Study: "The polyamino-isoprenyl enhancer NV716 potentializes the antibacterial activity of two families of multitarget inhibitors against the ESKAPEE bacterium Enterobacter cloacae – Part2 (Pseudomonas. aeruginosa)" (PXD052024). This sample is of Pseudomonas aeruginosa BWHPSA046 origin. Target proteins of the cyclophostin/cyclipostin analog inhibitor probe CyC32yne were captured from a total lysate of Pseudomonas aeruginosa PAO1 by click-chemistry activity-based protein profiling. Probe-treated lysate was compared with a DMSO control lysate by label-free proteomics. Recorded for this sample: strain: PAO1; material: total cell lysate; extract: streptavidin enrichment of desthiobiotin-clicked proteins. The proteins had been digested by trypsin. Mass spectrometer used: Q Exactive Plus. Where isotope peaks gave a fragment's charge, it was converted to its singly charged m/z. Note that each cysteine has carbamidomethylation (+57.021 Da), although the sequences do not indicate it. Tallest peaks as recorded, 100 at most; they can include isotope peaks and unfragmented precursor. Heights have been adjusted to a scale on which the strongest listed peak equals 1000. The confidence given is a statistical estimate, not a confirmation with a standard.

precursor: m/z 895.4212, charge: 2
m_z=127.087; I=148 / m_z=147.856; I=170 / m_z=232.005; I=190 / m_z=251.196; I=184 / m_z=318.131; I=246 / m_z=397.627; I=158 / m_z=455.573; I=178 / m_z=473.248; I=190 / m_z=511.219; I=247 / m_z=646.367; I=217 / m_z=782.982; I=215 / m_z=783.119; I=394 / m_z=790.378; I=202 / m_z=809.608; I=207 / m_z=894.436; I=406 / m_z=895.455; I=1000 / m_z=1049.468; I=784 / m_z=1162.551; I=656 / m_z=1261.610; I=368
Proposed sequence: EGDQVVIGNEEFPSNR 0.90
Modified residues: none | Calculated monoisotopic mass: 1788.8279 Da | Precursor error: -0.0 ppm | Intensity explained: 36% | Precursor neutral mass: 1788.828 Da
Peak assignments: 1049.468 [y9]; 1162.551 [y10]; 1261.610 [y11]; 511.219 [b5-H2O]; 473.248 [y4]